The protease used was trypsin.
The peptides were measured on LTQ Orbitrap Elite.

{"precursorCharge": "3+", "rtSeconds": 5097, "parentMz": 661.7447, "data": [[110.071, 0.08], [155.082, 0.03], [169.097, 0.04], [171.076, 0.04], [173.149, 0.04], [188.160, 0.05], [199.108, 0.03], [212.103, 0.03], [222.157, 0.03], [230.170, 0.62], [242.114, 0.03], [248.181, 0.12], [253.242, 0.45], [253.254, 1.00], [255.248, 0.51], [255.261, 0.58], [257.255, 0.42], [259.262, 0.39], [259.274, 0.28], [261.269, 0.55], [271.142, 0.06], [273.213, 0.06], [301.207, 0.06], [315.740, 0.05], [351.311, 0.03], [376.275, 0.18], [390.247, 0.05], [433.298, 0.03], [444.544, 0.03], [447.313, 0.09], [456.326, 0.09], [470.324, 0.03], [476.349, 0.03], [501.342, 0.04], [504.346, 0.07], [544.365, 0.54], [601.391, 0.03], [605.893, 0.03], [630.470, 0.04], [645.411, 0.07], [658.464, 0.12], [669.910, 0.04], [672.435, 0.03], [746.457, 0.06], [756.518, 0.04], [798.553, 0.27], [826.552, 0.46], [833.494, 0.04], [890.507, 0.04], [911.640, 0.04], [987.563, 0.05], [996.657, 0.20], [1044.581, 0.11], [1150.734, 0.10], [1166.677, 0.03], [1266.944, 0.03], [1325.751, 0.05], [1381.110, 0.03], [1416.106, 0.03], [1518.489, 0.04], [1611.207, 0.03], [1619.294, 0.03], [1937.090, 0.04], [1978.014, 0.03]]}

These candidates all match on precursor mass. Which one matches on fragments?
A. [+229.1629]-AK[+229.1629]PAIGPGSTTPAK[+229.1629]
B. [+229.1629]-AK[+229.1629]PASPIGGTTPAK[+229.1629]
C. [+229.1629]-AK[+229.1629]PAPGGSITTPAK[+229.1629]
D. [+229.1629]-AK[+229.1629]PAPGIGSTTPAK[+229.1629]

A, namely [+229.1629]-AK[+229.1629]PAIGPGSTTPAK[+229.1629].

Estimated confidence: probable
Assigned peaks: 230.17 is whole tag, 544.37 is y3, 826.55 is b4, 798.55 is a4, 996.66 is b6, 376.28 is y1, 658.46 is b2, 1044.58 is y9, 1150.73 is b8, 447.31 is y2, 645.41 is y4, 273.21 is a1, 746.46 is y5, 301.21 is b1, 987.56 is y8, 1325.75 is y12, 890.51 is y7, 833.49 is y6, 630.47 is a2, 669.91 is b10²⁺, 470.32 is b5²⁺, 212.10 is int(GPG), 242.11 is int(PGS)